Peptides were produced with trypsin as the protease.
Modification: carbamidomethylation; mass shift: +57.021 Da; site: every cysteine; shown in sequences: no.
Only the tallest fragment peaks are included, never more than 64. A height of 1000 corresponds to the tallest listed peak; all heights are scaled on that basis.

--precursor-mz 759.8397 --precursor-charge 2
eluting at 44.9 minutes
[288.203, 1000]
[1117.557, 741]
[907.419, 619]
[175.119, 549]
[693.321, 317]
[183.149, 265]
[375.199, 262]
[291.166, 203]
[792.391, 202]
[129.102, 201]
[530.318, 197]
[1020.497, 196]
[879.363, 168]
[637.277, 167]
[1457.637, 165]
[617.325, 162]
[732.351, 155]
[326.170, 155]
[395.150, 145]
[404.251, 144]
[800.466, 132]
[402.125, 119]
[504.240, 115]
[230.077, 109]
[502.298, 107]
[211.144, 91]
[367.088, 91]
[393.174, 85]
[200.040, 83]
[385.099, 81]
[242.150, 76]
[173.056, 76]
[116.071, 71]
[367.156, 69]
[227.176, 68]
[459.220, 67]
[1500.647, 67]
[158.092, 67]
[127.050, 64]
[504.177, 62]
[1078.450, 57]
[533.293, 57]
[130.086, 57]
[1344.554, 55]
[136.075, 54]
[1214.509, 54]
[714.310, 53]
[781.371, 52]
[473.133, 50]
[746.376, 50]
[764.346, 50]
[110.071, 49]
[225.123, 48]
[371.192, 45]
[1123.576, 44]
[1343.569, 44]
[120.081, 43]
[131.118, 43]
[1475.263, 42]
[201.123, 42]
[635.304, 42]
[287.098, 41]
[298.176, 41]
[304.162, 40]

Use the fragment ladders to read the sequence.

For precursor m/z 759.8397 and charge 2+: neutral mass 1517.665 Da.

Beginning at water plus a proton (19.018), read the y ions from the C-terminus:
y? 291.166: +272.148 = a gap that this step does not resolve
y? 404.251: +113.085 = L/I
y? 533.293: +129.042 = E
y? 693.321: +160.028 = C(+57.02)
y? 792.391: +99.070 = V
y? 907.419: +115.028 = D
y? 1020.497: +113.078 = L/I
y? 1117.557: +97.060 = P
From: last y ion; to: whole peptide (MH+); difference: 401.12 = a gap that this step does not resolve

b series, read from the N-terminus, starting from a proton (1.007):
b2 173.056: +172.049 = tentatively D + G, order unknown
b3 287.098: +114.042 = N
b4 402.125: +115.027 = D

That gives <172.049>NDPLDVCEL<272.148>; these steps do not settle the rest. I and L are not distinguished.

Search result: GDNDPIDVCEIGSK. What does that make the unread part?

The gap of 172.049 is GD, calculated 172.048.
The gap of 272.148 is GSK, calculated 272.148.
Whole peptide: calculated 1517.667 Da, measured 1517.665.

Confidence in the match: 99%
Ions assigned:
| m/z | ion |
|---|---|
| 129.10 | y1-H2O+ |
| 130.09 | y1-NH3+ |
| 173.06 | b2+ |
| 287.10 | b3+ |
| 291.17 | y3+ |
| 326.17 | internal DPI |
| 385.10 | b4-NH3+ |
| 402.13 | b4+ |
| 404.25 | y4+ |
| 504.18 | internal DVCE |
| 533.29 | y5+ |
| 693.32 | y6+ |
| 714.31 | internal PIDVCE |
| 792.39 | y7+ |
| 907.42 | y8+ |
| 1020.50 | y9+ |
| 1117.56 | y10+ |